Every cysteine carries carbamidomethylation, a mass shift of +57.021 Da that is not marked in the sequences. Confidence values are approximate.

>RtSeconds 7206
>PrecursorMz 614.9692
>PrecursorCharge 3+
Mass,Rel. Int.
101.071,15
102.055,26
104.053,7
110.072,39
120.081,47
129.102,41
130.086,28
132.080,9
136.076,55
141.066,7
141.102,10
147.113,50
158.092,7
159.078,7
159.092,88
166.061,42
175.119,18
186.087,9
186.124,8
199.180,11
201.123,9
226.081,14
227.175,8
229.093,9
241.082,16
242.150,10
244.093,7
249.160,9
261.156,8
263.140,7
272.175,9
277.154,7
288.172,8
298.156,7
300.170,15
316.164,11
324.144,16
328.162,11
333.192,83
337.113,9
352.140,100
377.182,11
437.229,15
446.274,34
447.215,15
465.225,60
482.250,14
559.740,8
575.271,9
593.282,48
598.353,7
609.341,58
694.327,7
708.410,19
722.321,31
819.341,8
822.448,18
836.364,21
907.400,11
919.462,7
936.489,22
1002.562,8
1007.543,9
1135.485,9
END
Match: (fo)-HWLQENANNVYLWK
Confidence: 90%
Lower-ranked matches: none in contention
Modifications: formylation on the N-terminus | Formula: C86H119N23O23 | Monoisotopic mass: 1841.8849 Da | Protein match: Platelet glycoprotein Ib alpha chain (Gp1ba, O35930) | Protein positions: 234-247 | Organism: Mus musculus | Order not shown by the fragments: none
Peaks accounted for: 101.071 Q immonium, 102.055 E immonium, 110.072 H immonium, 129.102 y1-H2O, 130.086 y1-NH3, 136.076 Y immonium, 147.113 y1, 158.092 NA-CO internal, 159.092 W immonium, 166.061 b1, 186.087 NA internal, 226.081 EN-H2O internal, 229.093 NN internal, 242.150 LQ internal, 244.093 EN internal, 249.160 YL-CO internal, 263.140 VY internal, 272.175 WL-CO internal, 277.154 YL internal, 300.170 WL internal, 316.164 y2-NH3, 324.144 a2, 328.162 NNV internal, 333.192 y2, 352.140 b2, 377.182 NVY internal, 437.229 a3, 446.274 y3, 447.215 b3-H2O, 465.225 b3, 559.740 b9-NH3(2+), 575.271 b4-H2O, 593.282 b4, 609.341 y4, 694.327 a5, 708.410 y5, 722.321 b5, 819.341 b6-NH3, 822.448 y6, 836.364 b6, 907.400 b7, 919.462 y7-NH3, 936.489 y7, 1007.543 y8, 1135.485 b9

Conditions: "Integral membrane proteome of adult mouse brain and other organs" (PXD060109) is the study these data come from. Species: Mus musculus. Recorded for this sample: genotype: wild type; material: spleen; extract: integral membrane fraction (carbonate-extracted); time: adult. Enzyme: trypsin.